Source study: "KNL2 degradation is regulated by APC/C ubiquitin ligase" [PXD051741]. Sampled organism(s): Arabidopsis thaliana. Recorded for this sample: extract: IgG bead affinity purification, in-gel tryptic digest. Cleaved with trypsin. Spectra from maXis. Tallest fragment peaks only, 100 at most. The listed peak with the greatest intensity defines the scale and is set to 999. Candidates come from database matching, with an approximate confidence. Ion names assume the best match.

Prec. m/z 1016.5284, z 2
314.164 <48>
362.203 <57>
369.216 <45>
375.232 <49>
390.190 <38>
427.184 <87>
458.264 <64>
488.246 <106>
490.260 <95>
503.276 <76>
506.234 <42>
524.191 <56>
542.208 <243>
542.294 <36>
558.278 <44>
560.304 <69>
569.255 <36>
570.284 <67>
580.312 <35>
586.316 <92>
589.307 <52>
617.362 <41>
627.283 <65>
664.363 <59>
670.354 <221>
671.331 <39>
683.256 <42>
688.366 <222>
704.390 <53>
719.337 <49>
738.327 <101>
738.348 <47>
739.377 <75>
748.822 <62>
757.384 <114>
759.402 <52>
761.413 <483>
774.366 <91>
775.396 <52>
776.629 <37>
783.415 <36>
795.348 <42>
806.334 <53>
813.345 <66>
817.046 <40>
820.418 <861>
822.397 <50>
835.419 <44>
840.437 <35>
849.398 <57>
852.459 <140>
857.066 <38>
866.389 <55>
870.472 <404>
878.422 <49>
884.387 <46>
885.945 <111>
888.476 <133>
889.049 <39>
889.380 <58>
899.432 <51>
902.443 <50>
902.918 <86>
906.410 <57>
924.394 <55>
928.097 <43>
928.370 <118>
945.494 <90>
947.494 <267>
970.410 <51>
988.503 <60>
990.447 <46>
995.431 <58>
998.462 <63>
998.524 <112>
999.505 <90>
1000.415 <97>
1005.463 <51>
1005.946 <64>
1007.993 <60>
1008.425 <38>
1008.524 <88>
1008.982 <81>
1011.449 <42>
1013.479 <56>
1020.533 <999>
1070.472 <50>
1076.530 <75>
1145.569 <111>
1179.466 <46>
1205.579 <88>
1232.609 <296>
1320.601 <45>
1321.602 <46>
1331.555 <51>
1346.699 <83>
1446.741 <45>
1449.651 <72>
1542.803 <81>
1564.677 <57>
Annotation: {"870.472": "b9-17", "1232.609": "y11", "998.524": "b10-18", "1145.569": "y10", "490.260": "y4", "586.316": "b6", "945.494": "y8", "999.505": "b10-17", "1542.803": "b15", "458.264": "b5", "362.203": "y3", "1446.741": "y13", "783.415": "b8-17"}
Ranking:
1. VSASLQTLSEANEVIQSQK, probability 0.90
Modifications: none; Formula: C85H146N24O33; Calculated monoisotopic mass: 2031.0484 Da; Matched intensity: 16%; Neutral mass: 2031.042 Da